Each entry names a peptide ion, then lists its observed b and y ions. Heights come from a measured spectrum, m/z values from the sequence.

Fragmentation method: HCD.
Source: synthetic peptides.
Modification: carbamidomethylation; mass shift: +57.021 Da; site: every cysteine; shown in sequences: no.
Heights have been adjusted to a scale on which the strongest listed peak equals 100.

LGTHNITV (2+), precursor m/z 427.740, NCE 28
110.071 10 H immonium
118.086 86 y1
171.113 14 b2
219.134 82 y2
262.135 5 b5++
318.677 12 b6++
369.201 32 b7++
409.219 12 b4
523.262 100 b5
636.346 98 b6
737.394 41 b7
741.389 23 y7

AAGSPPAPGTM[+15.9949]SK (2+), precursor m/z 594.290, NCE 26
143.081 4 b2
200.103 2 b3
287.135 11 b4
384.188 3 b5
402.700 2 y8++
451.226 100 y9++
494.742 2 y10++
552.278 4 b7
636.302 11 y6
707.339 2 y7
804.392 12 y8
901.445 31 y9
1045.498 2 y11

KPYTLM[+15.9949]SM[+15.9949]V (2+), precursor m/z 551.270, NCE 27
118.086 31 y1
226.155 30 b2
265.122 40 y2
352.154 43 y3
375.696 17 b6++
389.218 29 b3
419.212 58 b7++
490.266 15 b4
492.730 97 b8++
499.189 24 y4
603.350 44 b5
750.385 87 b6
837.417 100 b7
984.453 84 b8

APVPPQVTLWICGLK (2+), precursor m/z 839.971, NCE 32
147.113 5 y1
169.097 17 b2
260.197 3 y2
268.166 4 b3
317.218 3 y3
365.218 3 b4
477.249 7 y4
590.333 4 y5
657.866 12 y11++
706.392 100 y12++
776.412 6 y6
889.496 3 y7
990.544 8 y8
1089.609 6 b10
1217.671 4 y10
1314.724 11 y11
1411.777 14 y12

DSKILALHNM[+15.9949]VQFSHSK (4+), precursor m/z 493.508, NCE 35
147.113 77 y1
166.084 2 b3++
186.106 6 y3++
203.066 11 b2
229.622 7 y4++
234.145 53 y2
303.156 6 y5++
314.687 3 b6++
331.161 21 b3
331.522 6 b9+++
367.185 2 y6++
371.204 46 y3
380.534 5 b10+++
439.758 36 b8++
444.245 46 b4
458.236 55 y4
496.780 100 b9++
557.329 14 b5
570.298 43 b10++
605.304 60 y5
615.788 9 y10++
619.333 2 y16+++
619.832 4 b11++
628.366 17 b6
672.330 4 y11++
707.848 7 y12++
733.363 11 y6
741.451 8 b7
764.390 3 y13++
832.431 6 y7
878.509 2 b8

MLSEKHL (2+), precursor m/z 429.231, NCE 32
132.102 3 y1
245.132 15 b2
269.161 100 y2
307.169 5 y5++
363.711 12 y6++
397.256 15 y3
526.298 8 y4
613.330 83 y5
726.414 31 y6

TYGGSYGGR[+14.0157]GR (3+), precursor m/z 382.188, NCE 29
265.118 2 b2
340.185 2 y6++
383.701 2 y7++
412.212 8 y8++
440.723 100 y9++
516.300 1 y5
522.255 16 y10++

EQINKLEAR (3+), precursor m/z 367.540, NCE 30
175.119 22 y1
244.645 3 y4++
246.156 70 y2
258.108 5 b2
308.692 20 y5++
365.714 48 y6++
371.193 12 b3
375.199 89 y3
422.256 14 y7++
488.283 100 y4
616.378 31 y5
730.421 20 y6

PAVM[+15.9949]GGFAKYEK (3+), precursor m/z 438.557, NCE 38
147.113 100 y1
169.097 37 b2
268.166 17 b3
276.155 15 y2
284.160 3 y4++
319.679 3 y5++
393.213 3 y6++
415.201 8 b4
439.219 35 y3
450.235 5 y8++
472.222 7 b5
523.752 9 y9++
529.244 3 b6
567.314 17 y4
638.351 18 y5
676.312 3 b7
747.349 2 b8
785.419 5 y6
842.441 5 y7
899.462 17 y8
1046.498 3 y9

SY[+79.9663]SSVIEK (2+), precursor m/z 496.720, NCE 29
147.113 33 y1
276.155 23 y2
331.069 65 b2
389.239 23 y3
418.101 12 b3
488.308 3 y4
505.133 9 b4
575.340 20 y5
604.201 6 b5
662.372 100 y6
905.402 20 y7

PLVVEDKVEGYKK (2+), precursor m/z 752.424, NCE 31
147.113 19 y1
211.144 100 b2
275.208 13 y2
310.213 66 b3
409.281 11 b4
495.293 12 y4
548.288 4 y9++
597.822 10 y10++
624.335 14 y5
647.356 42 y11++
653.350 13 b6
679.372 10 b12++
703.898 19 y12++
723.404 9 y6
851.499 17 y7
966.525 23 y8
1009.556 7 b9
1066.578 6 b10
1095.568 33 y9
1194.636 55 y10
1229.641 11 b11
1293.705 37 y11
1357.736 6 b12

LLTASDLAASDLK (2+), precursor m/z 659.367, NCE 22
147.113 3 y1
227.175 59 b2
260.197 7 y2
328.223 18 b3
375.224 4 y3
399.260 6 b4
462.256 9 y4
486.292 3 b5
533.293 12 y5
546.283 31 y11++
601.319 5 b6
602.825 8 y12++
604.330 17 y6
714.403 4 b7
717.414 9 y7
785.440 3 b8
832.441 14 y8
856.477 3 b9
919.473 40 y9
990.510 28 y10
1058.536 2 b11
1091.558 100 y11
1204.642 4 y12